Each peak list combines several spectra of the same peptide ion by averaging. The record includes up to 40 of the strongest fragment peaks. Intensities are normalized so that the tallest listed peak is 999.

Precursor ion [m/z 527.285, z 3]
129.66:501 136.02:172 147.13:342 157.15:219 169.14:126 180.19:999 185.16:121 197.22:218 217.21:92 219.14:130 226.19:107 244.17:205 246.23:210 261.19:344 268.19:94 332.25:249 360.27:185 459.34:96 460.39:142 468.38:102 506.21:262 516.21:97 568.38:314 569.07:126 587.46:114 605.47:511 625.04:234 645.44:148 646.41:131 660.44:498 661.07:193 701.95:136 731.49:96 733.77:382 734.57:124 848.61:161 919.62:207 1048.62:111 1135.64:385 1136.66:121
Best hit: LM(ox)ALSEADKPYVVK
Conf.: 0.99
Also possible: n/a
PTMs: oxidation on M2
Elemental formula: C71H118N16O22S
Share of listed intensity explained: 50%
Backbone bonds with an ion: 10 of 13
Order not fixed by the main ion series: D8-K9, P10-V12
What each peak is:
y1 147.13
y2 246.23
y5 605.47
y7 848.61
y8 919.62
y8²⁺ 460.39
y9 1048.62
y10 1135.64
y10²⁺ 568.38
y11²⁺ 625.04
y12²⁺ 660.44
y13²⁺ 733.77
b2 261.19
b3 332.25
y5-H2O 587.46
imm(Y) 136.02
y10 13C 1136.66

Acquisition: organism=Zea mays. Tandem mass spectra were obtained by HCD. Fragment m/z values are accurate only to about 0.5.